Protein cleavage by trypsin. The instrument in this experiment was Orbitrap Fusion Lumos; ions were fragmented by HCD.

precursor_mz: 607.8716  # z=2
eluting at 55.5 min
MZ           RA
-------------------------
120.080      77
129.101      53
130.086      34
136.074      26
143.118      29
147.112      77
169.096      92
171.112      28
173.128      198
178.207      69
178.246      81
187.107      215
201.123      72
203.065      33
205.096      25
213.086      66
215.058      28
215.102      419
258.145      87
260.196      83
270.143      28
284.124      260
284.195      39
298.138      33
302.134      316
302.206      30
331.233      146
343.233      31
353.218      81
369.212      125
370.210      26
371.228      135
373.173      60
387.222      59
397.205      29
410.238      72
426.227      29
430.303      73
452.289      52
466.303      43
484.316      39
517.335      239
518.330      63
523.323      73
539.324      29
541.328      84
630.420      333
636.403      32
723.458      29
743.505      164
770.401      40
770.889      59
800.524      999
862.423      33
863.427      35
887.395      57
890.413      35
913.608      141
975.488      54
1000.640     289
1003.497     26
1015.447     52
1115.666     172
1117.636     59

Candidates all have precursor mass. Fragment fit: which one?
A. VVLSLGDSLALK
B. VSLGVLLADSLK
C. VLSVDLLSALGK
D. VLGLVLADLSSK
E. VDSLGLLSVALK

E, namely VDSLGLLSVALK. Matches among the b and y ions: 4 for A, 4 for B, 2 for C, 2 for D and 13 for E.

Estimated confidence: confident, 99%
Peak labels:
* 129.101 = y1-H2O
* 130.086 = y1-NH3
* 143.118 = int(LG-CO)
* 147.112 = y1
* 171.112 = int(LG)
* 173.128 = int(SL-CO)
* 187.107 = a2
* 201.123 = int(SL)
* 203.065 = int(DS)
* 215.102 = b2
* 258.145 = int(SLG)
* 260.196 = y2
* 284.124 = b3-H2O
* 284.195 = int(LGL)
* 302.134 = b3
* 331.233 = y3
* 371.228 = int(SLGL)
* 373.173 = int(DSLG)
* 397.205 = b4-H2O
* 430.303 = y4
* 517.335 = y5
* 630.420 = y6
* 743.505 = y7
* 800.524 = y8
* 913.608 = y9
* 1000.640 = y10
* 1115.666 = y11